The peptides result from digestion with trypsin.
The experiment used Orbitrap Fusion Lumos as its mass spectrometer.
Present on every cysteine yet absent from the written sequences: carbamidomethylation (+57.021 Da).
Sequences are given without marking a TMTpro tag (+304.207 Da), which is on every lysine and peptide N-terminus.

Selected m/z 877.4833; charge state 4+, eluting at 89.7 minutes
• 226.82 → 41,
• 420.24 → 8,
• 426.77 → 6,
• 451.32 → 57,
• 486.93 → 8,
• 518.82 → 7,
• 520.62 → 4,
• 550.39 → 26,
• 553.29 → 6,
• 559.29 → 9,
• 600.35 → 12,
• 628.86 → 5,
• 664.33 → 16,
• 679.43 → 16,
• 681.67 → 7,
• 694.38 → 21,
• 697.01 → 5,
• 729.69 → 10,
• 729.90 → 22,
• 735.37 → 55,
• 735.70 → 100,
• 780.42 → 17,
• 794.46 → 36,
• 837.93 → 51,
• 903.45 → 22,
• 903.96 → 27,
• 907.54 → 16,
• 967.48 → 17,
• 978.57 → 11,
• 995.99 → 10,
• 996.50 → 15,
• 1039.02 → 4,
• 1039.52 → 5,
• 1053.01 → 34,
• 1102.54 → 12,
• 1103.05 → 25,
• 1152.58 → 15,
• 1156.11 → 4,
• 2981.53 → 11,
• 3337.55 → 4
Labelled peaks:
| m/z | ion |
|---|---|
| 451.32 | y1 +K |
| 550.39 | y2 +V |
| 679.43 | y3 +E |
| 794.46 | y4 +D |
| 907.54 | y5 +L |
| 978.57 | y6 +A |
| 420.24 | b1 +D |
| 426.77 | b2(2+) +K |
| 518.82 | b4(2+) +PS |
| 600.35 | b5(2+) +Y |
| 628.86 | b6(2+) +G |
| 694.38 | b7(2+) +M |
| 729.90 | b8(2+) +A |
| 780.42 | b9(2+) +T |
| 837.93 | b10(2+) +D |
| 903.45 | b11(2+) +M |
| 967.48 | b12(2+) +Q |
| 995.99 | b13(2+) +G |
| 1053.01 | b14(2+) +N |
| 1102.54 | b15(2+) +V |
| 903.96 | b11(2+) M+1 |
| 996.50 | b13(2+) M+1 |
| 1103.05 | b15(2+) M+1 |
Best match: DKPSYGMATDMQGNVVLLALDEVK
Conf.: 99%
Mods: only the fixed ones | Calculated monoisotopic mass: 3505.8982 Da | Precursor mass error: +1.7 ppm | Matched intensity: 61% | Bonds covered: 20 of 23 | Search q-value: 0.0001 | Neutral mass: 3505.904 Da